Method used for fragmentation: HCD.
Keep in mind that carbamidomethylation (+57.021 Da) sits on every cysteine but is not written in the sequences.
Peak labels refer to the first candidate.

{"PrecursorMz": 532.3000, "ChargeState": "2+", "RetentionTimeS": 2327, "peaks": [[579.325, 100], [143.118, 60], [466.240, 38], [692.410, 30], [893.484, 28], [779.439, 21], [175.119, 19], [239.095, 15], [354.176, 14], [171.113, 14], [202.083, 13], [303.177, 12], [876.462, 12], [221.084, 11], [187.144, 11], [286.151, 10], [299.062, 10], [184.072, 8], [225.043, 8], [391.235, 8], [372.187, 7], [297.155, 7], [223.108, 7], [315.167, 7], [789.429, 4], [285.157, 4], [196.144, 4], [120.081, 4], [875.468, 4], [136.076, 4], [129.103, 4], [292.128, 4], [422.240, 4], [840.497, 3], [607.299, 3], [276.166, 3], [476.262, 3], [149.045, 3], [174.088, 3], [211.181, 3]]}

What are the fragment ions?
136.08 is Y immonium, 143.12 is a2, 171.11 is b2, 174.09 is int NS-CO, 175.12 is y1, 184.07 is int NS-H2O, 202.08 is int NS, 285.16 is b3, 286.15 is y2-NH3, 292.13 is int YQ, 297.16 is int INS-H2O, 303.18 is y2, 315.17 is int INS, 354.18 is b4-H2O, 372.19 is b4, 466.24 is y3, 579.33 is y4, 692.41 is y5, 779.44 is y6, 875.47 is y7-H2O, 876.46 is y7-NH3, 893.48 is y7

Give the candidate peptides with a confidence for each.
GINSILYQR [0.99]

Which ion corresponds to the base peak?
It is y4 at m/z 579.325: the last 4 residues (LYQR), charge 1+.

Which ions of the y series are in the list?
y1, y2, y3, y4, y5, y6 and y7.